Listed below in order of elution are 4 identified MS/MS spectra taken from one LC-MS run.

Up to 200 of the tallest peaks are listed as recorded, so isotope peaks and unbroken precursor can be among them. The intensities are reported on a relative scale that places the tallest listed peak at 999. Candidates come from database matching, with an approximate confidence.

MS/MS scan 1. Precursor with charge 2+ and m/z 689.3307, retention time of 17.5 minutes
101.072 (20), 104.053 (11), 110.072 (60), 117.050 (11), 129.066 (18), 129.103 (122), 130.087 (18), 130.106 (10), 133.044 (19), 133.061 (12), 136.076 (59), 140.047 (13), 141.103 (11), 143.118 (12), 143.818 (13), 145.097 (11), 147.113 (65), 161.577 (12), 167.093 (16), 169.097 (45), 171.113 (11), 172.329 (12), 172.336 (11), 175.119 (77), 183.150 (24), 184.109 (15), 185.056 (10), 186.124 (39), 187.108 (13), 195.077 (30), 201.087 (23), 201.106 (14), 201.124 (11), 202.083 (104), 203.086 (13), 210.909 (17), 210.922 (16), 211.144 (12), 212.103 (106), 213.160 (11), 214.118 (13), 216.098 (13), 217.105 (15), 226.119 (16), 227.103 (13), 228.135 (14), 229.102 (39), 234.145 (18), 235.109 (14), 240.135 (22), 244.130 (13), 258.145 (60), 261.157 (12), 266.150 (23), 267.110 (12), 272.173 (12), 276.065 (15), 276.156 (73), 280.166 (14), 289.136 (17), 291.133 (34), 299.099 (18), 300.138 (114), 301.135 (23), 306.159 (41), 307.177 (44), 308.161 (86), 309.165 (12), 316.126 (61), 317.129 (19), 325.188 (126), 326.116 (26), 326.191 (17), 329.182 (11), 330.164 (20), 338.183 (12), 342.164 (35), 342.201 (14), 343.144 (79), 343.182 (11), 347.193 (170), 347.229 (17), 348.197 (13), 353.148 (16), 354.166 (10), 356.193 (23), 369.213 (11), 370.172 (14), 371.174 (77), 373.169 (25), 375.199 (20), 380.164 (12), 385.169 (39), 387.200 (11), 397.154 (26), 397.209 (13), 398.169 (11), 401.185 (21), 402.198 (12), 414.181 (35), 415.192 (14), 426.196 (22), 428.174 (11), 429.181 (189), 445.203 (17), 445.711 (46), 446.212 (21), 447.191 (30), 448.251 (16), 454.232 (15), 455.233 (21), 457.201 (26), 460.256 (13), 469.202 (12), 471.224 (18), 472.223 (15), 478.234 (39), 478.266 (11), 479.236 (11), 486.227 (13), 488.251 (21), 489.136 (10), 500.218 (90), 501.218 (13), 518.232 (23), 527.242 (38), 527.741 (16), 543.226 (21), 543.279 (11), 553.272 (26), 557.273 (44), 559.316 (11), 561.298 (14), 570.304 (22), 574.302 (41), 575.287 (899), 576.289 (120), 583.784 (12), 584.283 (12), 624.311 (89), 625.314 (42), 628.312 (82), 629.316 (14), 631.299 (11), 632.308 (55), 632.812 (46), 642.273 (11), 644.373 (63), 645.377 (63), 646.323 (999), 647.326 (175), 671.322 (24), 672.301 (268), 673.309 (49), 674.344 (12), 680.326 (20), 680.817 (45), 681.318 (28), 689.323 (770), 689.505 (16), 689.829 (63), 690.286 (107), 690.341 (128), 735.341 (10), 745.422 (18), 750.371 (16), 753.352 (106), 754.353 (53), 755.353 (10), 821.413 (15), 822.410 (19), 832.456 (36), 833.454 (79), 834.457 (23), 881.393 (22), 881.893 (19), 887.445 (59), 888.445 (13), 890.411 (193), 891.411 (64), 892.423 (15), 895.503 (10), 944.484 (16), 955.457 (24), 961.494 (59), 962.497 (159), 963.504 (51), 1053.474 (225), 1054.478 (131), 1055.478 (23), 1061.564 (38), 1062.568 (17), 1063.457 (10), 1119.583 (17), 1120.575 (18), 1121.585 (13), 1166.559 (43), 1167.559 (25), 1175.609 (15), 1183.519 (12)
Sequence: NPIYHEAGSAYR (confidence 99%)
Mods: none; Intensity explained: 22%; Cleavages seen: 9 of 11; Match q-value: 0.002
Assignments:
y(1) 175.12
y(2) 338.18
y(5) 553.27
y(6) 624.31
y(7) 753.35
y(8) 890.41
y(8)^2+ 445.71
y(9) 1053.47
y(9)^2+ 527.24
y(10) 1166.56
y(10)^2+ 583.78
y(11)^2+ 632.31
b(2) 212.10
b(3) 325.19
b(4) 488.25
y(7)-H2O 735.34
y(9)-H2O^2+ 518.23
b(2)-NH3 195.08
b(3)-H2O 307.18
b(3)-NH3 308.16
b(4)-NH3 471.22
a(2) 184.11
a(4) 460.26
precursor-H2O^2+ 680.33
precursor-NH3^2+ 680.82
int. AGS 216.10
imm H 110.07
imm Y 136.08
b(3)-NH3 isotope 309.17
b(3) isotope 326.19
y(8)^2+ isotope 446.21
y(9)^2+ isotope 527.74
y(10)^2+ isotope 584.28
y(6) isotope 625.31
y(11)^2+ isotope 632.81
precursor-NH3^2+ isotope 681.32
y(7) isotope 754.35
y(7) 2nd isotope 755.35
y(8) isotope 891.41
y(9) isotope 1054.48
y(9) 2nd isotope 1055.48
y(10) isotope 1167.56

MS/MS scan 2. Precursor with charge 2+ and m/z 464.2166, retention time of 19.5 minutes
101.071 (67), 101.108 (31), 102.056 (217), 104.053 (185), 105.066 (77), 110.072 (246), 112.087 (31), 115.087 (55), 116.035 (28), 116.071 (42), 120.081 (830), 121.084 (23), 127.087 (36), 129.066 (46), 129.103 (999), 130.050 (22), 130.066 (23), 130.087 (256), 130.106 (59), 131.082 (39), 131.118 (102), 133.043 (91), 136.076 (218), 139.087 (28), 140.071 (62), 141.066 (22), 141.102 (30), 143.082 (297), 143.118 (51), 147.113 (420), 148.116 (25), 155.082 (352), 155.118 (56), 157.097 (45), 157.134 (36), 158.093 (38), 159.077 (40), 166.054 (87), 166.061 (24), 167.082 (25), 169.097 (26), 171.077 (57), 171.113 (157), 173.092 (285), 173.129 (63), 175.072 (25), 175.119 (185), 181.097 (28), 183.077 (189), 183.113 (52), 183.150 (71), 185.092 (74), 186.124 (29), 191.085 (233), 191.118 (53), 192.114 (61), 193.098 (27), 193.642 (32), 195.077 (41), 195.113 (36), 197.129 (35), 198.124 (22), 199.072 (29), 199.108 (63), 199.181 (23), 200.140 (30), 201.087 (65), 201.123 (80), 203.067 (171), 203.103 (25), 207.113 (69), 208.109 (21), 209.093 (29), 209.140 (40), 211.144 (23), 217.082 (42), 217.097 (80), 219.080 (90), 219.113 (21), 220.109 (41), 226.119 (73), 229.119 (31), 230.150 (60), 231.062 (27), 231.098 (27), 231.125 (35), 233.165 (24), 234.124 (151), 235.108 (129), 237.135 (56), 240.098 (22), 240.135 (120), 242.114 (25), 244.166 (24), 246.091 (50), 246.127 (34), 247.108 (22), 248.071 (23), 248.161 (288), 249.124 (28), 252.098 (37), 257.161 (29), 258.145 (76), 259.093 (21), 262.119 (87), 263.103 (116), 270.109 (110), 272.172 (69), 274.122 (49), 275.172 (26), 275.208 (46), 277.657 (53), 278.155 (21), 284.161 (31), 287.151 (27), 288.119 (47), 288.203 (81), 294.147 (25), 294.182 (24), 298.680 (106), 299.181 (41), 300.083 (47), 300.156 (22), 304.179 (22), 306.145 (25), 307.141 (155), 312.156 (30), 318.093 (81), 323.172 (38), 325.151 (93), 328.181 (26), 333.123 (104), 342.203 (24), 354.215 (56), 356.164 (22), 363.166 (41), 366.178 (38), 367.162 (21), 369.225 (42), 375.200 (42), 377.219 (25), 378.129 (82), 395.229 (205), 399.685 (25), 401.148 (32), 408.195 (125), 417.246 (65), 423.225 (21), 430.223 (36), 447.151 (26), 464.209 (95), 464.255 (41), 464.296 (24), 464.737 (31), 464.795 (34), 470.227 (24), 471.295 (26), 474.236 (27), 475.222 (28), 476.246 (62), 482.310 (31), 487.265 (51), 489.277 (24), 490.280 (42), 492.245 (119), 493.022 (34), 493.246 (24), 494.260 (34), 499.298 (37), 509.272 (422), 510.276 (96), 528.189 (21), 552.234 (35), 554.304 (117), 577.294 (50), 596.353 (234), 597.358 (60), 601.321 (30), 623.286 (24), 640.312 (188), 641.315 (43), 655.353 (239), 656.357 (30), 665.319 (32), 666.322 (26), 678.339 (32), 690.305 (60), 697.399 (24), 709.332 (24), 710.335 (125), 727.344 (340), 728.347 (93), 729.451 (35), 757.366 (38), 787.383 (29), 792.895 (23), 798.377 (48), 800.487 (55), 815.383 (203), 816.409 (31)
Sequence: EASMNFTK (confidence 99%)
Mods: none; Intensity explained: 38%; Cleavages seen: 7 of 7; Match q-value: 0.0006
Assignments:
y(1) 147.11
y(2) 248.16
y(3) 395.23
y(4) 509.27
y(5) 640.31
y(6) 727.34
y(7) 798.38
b(2) 201.09
b(3) 288.12
y(1)-H2O 129.10
y(1)-NH3 130.09
y(2)-H2O 230.15
y(3)-H2O 377.22
y(4)-NH3 492.25
y(5)-NH3 623.29
y(6)-H2O 709.33
b(2)-H2O 183.08
b(3)-H2O 270.11
b(4)-H2O 401.15
a(1) 102.06
a(2) 173.09
int. SMN 333.12
int. NFT 363.17
imm K 101.11
imm M 104.05
imm F 120.08
imm F isotope 121.08
y(1) isotope 148.12
y(4)-NH3 isotope 493.25
y(4) isotope 510.28
y(5) isotope 641.32
y(6) isotope 728.35

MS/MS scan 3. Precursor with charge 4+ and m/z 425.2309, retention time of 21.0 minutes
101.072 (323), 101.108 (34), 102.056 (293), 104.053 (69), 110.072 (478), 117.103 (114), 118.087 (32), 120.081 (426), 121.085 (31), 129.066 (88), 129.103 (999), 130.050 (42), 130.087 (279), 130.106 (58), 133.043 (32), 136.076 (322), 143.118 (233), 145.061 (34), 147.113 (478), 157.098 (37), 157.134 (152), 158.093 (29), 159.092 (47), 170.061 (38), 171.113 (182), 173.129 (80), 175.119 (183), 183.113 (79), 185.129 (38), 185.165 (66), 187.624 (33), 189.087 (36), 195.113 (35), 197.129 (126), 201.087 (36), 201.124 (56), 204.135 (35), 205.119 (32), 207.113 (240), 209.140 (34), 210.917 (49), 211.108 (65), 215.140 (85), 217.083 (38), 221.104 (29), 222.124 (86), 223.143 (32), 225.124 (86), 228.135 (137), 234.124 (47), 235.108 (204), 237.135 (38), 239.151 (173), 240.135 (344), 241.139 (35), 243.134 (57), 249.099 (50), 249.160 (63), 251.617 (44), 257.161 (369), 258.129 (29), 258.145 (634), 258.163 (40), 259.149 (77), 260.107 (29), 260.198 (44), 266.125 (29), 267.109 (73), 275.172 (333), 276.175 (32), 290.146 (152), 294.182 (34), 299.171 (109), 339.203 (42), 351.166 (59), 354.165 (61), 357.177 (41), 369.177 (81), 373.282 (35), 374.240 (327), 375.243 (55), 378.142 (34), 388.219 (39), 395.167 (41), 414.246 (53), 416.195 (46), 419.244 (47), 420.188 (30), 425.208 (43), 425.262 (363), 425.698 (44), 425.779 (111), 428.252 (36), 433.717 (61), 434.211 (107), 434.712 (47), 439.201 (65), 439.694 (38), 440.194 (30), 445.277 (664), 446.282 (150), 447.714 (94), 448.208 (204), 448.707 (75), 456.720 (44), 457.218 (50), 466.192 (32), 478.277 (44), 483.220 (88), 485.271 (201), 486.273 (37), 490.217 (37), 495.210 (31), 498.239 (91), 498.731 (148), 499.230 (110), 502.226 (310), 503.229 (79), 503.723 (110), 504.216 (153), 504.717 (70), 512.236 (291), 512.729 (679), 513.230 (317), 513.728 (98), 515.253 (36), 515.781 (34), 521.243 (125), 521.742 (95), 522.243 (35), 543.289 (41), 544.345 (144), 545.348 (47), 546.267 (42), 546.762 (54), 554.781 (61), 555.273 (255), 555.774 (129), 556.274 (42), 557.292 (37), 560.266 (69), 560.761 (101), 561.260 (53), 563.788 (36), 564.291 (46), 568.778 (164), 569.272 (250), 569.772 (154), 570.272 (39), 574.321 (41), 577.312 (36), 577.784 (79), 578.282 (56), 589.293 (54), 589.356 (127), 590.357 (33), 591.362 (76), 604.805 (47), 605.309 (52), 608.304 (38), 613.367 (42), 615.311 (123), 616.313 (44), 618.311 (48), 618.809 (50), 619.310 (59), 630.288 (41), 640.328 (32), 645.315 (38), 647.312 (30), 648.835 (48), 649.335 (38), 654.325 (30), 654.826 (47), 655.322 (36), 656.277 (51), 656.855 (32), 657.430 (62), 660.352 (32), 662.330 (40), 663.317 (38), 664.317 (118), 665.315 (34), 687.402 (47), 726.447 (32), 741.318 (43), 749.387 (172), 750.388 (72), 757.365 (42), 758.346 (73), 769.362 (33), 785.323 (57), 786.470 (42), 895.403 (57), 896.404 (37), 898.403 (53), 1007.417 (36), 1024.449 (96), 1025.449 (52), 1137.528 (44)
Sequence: QKENFQHELVAVQK (confidence 99%)
Mods: none; Intensity explained: 58%; Cleavages seen: 10 of 13; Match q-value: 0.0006
Assignments:
y(1) 147.11
y(2) 275.17
y(3) 374.24
y(3)^2+ 187.62
y(4) 445.28
y(4)^2+ 223.14
y(5) 544.35
y(6) 657.43
y(7) 786.47
y(11)^2+ 656.86
b(2) 257.16
b(5) 647.31
b(7)^2+ 456.72
b(8)^2+ 521.24
b(9)^2+ 577.78
y(1)-H2O 129.10
y(1)-NH3 130.09
y(2)-NH3 258.15
y(4)-NH3 428.25
b(2)-H2O 239.15
b(2)-NH3 240.14
b(3)-NH3 369.18
b(4)-NH3 483.22
b(5)-NH3 630.29
b(6)-H2O 757.37
b(6)-NH3 758.35
b(7)-NH3 895.40
b(7)-H2O^2+ 447.71
b(7)-NH3^2+ 448.21
b(8)-NH3 1024.45
b(8)-H2O^2+ 512.24
b(8)-NH3^2+ 512.73
b(9)-NH3 1137.53
b(9)-H2O^2+ 568.78
b(9)-NH3^2+ 569.27
b(10)-H2O^2+ 618.31
b(10)-NH3^2+ 618.81
b(11)-NH3^2+ 654.33
a(1) 101.07
int. VA-CO 143.12
int. VA 171.11
int. EL-CO 215.14
int. EL-H2O 225.12
int. VQ 228.14
int. EL 243.13
int. HE-H2O 249.10
int. QH 266.13
int. HE 267.11
int. AVQ 299.17
int. QHE 395.17
imm K 101.11
imm E 102.06
imm H 110.07
imm F 120.08
imm F isotope 121.09
y(1)-H2O isotope 130.11
b(2)-NH3 isotope 241.14
b(2) isotope 258.16
y(2)-NH3 isotope 259.15
y(2) isotope 276.18
y(3) isotope 375.24
y(4) isotope 446.28
b(7)-NH3^2+ isotope 448.71
b(7)^2+ isotope 457.22
b(8)-NH3^2+ isotope 513.23
b(8)-NH3^2+ 2nd isotope 513.73
b(8)^2+ isotope 521.74
b(8)^2+ 2nd isotope 522.24
y(5) isotope 545.35
b(9)-NH3^2+ isotope 569.77
b(9)-NH3^2+ 2nd isotope 570.27
b(9)^2+ isotope 578.28
b(10)-NH3^2+ isotope 619.31
b(11)-NH3^2+ isotope 654.83
b(11)-NH3^2+ 2nd isotope 655.32
b(7)-NH3 isotope 896.40
b(8)-NH3 isotope 1025.45

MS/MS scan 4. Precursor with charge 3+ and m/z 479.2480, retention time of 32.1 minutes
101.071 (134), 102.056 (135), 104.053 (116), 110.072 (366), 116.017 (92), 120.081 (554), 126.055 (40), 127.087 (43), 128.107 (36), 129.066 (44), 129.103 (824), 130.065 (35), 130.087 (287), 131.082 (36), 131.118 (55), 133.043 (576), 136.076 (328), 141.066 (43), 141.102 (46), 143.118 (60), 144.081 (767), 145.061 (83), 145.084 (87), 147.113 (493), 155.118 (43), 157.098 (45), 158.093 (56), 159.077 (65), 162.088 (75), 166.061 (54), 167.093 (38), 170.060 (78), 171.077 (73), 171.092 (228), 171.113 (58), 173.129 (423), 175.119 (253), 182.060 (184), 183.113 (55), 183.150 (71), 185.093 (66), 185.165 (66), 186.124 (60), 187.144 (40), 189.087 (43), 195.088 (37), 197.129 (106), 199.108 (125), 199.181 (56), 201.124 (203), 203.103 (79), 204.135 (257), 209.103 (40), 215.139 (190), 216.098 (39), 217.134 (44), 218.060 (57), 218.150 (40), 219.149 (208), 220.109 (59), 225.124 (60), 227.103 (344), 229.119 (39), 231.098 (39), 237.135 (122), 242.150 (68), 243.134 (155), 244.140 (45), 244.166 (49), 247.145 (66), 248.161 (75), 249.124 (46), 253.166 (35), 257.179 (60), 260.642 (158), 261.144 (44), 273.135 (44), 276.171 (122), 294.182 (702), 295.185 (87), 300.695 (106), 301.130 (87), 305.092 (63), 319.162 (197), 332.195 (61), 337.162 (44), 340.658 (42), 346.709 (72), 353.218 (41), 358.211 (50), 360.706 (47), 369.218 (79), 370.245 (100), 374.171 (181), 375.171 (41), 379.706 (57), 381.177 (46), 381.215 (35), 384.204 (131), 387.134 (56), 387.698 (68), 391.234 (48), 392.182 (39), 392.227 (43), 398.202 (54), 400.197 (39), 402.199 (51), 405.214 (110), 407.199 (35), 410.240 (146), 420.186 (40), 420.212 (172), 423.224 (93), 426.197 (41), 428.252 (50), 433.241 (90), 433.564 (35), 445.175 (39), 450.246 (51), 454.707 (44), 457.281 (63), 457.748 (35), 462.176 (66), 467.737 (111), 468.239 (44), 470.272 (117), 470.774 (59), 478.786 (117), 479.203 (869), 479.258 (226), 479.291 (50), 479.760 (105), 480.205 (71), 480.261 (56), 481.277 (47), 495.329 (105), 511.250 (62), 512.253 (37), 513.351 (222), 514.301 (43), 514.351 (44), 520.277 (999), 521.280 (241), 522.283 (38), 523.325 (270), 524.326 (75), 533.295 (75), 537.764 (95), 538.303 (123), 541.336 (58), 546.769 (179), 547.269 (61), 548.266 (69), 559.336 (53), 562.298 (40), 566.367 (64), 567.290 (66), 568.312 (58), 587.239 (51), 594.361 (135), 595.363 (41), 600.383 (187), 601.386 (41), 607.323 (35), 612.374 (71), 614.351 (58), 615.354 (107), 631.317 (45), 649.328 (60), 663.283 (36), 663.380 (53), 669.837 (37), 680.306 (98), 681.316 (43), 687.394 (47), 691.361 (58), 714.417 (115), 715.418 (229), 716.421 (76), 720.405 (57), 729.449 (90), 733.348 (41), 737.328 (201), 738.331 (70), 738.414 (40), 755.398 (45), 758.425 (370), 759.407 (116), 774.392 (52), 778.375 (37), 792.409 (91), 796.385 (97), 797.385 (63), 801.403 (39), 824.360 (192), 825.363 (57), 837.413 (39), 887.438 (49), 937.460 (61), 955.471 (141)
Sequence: ELKGLASGC(cam)PEFK (confidence 99%)
Mods: carbamidomethylation on C9; Intensity explained: 36%; Cleavages seen: 10 of 12; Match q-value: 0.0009
Assignments:
y(1) 147.11
y(2) 294.18
y(3) 423.22
y(4) 520.28
y(4)^2+ 260.64
y(5) 680.31
y(5)^2+ 340.66
y(6) 737.33
y(7) 824.36
b(2) 243.13
b(4) 428.25
b(5) 541.34
b(6) 612.37
y(1)-H2O 129.10
y(1)-NH3 130.09
y(2)-H2O 276.17
y(3)-H2O 405.21
y(5)-NH3 663.28
b(2)-H2O 225.12
b(3)-H2O 353.22
b(4)-H2O 410.24
b(5)-H2O 523.33
b(6)-H2O 594.36
b(8)-H2O 738.41
a(1) 102.06
a(2) 215.14
int. ASG 216.10
int. GLA 242.15
int. SGC(cam) 305.09
int. KGLA 370.25
int. PEF 374.17
int. C(cam)PE 387.13
imm F 120.08
imm C(cam) 133.04
b(2) isotope 244.14
y(4)^2+ isotope 261.14
y(2) isotope 295.19
int. PEF isotope 375.17
y(4) isotope 521.28
y(4) 2nd isotope 522.28
b(5)-H2O isotope 524.33
b(6)-H2O isotope 595.36
y(6) isotope 738.33
y(7) isotope 825.36

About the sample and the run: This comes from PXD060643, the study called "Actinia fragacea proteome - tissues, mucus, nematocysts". The sample was prepared from Actinia fragacea. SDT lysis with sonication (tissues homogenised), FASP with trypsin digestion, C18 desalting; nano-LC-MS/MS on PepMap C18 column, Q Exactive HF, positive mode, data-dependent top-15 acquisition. Sample conditions: extract: SDT buffer protein extract, trypsin digest. enzyme=trypsin. Instrument and fragmentation method: Q Exactive HF, HCD.